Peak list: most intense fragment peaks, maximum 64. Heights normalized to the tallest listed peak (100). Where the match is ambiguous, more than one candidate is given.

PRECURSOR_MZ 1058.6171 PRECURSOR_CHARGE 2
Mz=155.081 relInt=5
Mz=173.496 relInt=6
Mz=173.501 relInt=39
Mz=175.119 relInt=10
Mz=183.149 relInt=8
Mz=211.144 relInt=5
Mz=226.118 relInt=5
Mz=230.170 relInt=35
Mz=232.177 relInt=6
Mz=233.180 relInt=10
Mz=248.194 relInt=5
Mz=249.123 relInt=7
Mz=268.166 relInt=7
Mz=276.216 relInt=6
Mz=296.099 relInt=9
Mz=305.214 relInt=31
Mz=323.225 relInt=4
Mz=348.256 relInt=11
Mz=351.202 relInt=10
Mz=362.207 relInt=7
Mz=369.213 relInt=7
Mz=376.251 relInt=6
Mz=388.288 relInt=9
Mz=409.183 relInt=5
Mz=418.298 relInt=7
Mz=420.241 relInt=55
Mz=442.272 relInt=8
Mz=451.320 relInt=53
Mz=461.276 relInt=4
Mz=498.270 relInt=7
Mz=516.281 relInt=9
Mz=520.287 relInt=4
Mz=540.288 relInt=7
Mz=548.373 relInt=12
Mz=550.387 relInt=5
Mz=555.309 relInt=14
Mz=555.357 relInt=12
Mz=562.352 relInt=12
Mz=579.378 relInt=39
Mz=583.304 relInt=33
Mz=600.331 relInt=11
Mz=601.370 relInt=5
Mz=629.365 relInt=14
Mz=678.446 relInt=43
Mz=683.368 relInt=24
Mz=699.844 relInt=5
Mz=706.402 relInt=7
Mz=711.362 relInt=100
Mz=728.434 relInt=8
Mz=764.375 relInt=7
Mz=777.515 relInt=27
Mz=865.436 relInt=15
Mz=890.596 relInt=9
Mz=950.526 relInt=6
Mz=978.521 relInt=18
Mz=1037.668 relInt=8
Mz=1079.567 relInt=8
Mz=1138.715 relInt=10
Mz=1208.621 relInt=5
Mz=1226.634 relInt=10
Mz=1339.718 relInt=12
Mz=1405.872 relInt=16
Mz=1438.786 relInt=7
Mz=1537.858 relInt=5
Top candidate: (tmtpro)-DYQPGITFIVVQK(tmtpro) (prob. 0.99)
Modified residues: a TMTpro tag on the N-terminus and a TMTpro tag on K13
Monoisotopic mass: 2115.2225 Da
Backbone bonds with an ion: 11 of 12
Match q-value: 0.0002
Neutral mass: 2115.220 Da
Fragment annotation:
Mz=155.081 relInt=5 annotation=PG internal
Mz=173.496 relInt=6 annotation=n/a
Mz=173.501 relInt=39 annotation=n/a
Mz=175.119 relInt=10 annotation=n/a
Mz=183.149 relInt=8 annotation=n/a
Mz=211.144 relInt=5 annotation=n/a
Mz=226.118 relInt=5 annotation=QP internal
Mz=230.170 relInt=35 annotation=n/a
Mz=232.177 relInt=6 annotation=n/a
Mz=233.180 relInt=10 annotation=n/a
Mz=248.194 relInt=5 annotation=n/a
Mz=249.123 relInt=7 annotation=TF internal
Mz=268.166 relInt=7 annotation=PGI internal
Mz=276.216 relInt=6 annotation=n/a
Mz=296.099 relInt=9 annotation=n/a
Mz=305.214 relInt=31 annotation=cleaved tag
Mz=323.225 relInt=4 annotation=n/a
Mz=348.256 relInt=11 annotation=n/a
Mz=351.202 relInt=10 annotation=n/a
Mz=362.207 relInt=7 annotation=ITF internal
Mz=369.213 relInt=7 annotation=PGIT internal
Mz=376.251 relInt=6 annotation=n/a
Mz=388.288 relInt=9 annotation=n/a
Mz=409.183 relInt=5 annotation=n/a
Mz=418.298 relInt=7 annotation=n/a
Mz=420.241 relInt=55 annotation=b1
Mz=442.272 relInt=8 annotation=n/a
Mz=451.320 relInt=53 annotation=y1
Mz=461.276 relInt=4 annotation=TFIV internal
Mz=498.270 relInt=7 annotation=n/a
Mz=516.281 relInt=9 annotation=PGITF internal
Mz=520.287 relInt=4 annotation=n/a
Mz=540.288 relInt=7 annotation=n/a
Mz=548.373 relInt=12 annotation=n/a
Mz=550.387 relInt=5 annotation=n/a
Mz=555.309 relInt=14 annotation=a2
Mz=555.357 relInt=12 annotation=n/a
Mz=562.352 relInt=12 annotation=y2-NH3
Mz=579.378 relInt=39 annotation=y2
Mz=583.304 relInt=33 annotation=b2
Mz=600.331 relInt=11 annotation=n/a
Mz=601.370 relInt=5 annotation=n/a
Mz=629.365 relInt=14 annotation=PGITFI internal
Mz=678.446 relInt=43 annotation=y3
Mz=683.368 relInt=24 annotation=a3
Mz=699.844 relInt=5 annotation=n/a
Mz=706.402 relInt=7 annotation=n/a
Mz=711.362 relInt=100 annotation=b3
Mz=728.434 relInt=8 annotation=n/a
Mz=764.375 relInt=7 annotation=n/a
Mz=777.515 relInt=27 annotation=y4
Mz=865.436 relInt=15 annotation=b5
Mz=890.596 relInt=9 annotation=y5
Mz=950.526 relInt=6 annotation=a6
Mz=978.521 relInt=18 annotation=b6
Mz=1037.668 relInt=8 annotation=y6
Mz=1079.567 relInt=8 annotation=b7
Mz=1138.715 relInt=10 annotation=y7
Mz=1208.621 relInt=5 annotation=b8-H2O
Mz=1226.634 relInt=10 annotation=b8
Mz=1339.718 relInt=12 annotation=b9
Mz=1405.872 relInt=16 annotation=y10
Mz=1438.786 relInt=7 annotation=b10
Mz=1537.858 relInt=5 annotation=b11

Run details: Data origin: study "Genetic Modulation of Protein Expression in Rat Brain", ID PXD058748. Source organism: Rattus norvegicus. Sample conditions: material: whole brain. Enzyme: trypsin. Instrument: Orbitrap Fusion; fragmentation: HCD.